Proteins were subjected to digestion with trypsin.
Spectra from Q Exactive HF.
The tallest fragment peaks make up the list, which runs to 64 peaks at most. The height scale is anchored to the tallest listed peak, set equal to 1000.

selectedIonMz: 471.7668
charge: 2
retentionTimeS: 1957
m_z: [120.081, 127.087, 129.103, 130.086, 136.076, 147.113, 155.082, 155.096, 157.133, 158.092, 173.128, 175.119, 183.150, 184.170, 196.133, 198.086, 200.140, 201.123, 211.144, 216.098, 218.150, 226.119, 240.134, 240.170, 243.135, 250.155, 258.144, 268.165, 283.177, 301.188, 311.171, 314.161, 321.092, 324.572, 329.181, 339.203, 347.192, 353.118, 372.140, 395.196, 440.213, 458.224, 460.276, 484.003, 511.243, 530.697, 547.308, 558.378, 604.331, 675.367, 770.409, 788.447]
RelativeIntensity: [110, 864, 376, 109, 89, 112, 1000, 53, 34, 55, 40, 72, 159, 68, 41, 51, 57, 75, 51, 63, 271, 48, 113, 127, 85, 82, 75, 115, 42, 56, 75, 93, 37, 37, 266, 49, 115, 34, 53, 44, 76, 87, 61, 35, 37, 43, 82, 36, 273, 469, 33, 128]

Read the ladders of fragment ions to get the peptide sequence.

The precursor's neutral mass is 941.519 Da, given m/z 471.7668 and charge 2+.

y-ion series, C-terminus onward, starting at 19.018 (water plus a proton):
y1 147.113: +128.095 = K
y2 218.150: +71.037 = A
y3 347.192: +129.042 = E
y4 460.276: +113.084 = L/I
y5 547.308: +87.032 = S
y6 604.331: +57.023 = G
y7 675.367: +71.036 = A
y8 788.447: +113.080 = L/I
From the last y ion to the intact peptide (MH+): 154.08 = maybe G + P; order not shown

The b ladder begins at 1.007 (a proton) and is read from the N-terminus:
b2 155.082: +154.075 = maybe G + P; order not shown
b3 268.165: +113.083 = L/I
b4 339.203: +71.038 = A

Reading, N- to C-terminus: {154.075}LAGSLEAK (unresolved stretches are given as masses). L stands for leucine or isoleucine, which have the same mass.

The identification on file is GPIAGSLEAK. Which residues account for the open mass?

The gap of 154.075 is GP, calculated 154.074.
Its calculated mass is 941.518 Da, and the precursor gives 941.519.

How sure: 99%
Fragment assignments: [(155.082, "b2"), (127.087, "a2"), (675.367, "y7"), (129.103, "y1-H2O"), (604.331, "y6"), (218.150, "y2"), (329.181, "y3-H2O"), (183.150, "int PI-CO"), (788.447, "y8"), (240.170, "a3"), (347.192, "y3"), (268.165, "b3"), (240.134, "int GSL-H2O"), (147.113, "y1"), (130.086, "y1-NH3"), (243.135, "int LE"), (250.155, "b3-H2O"), (547.308, "y5"), (258.144, "int GSL"), (201.123, "y2-NH3"), (216.098, "int AGS"), (460.276, "y4"), (200.140, "y2-H2O"), (198.086, "int AGS-H2O"), (211.144, "int PI"), (339.203, "b4")]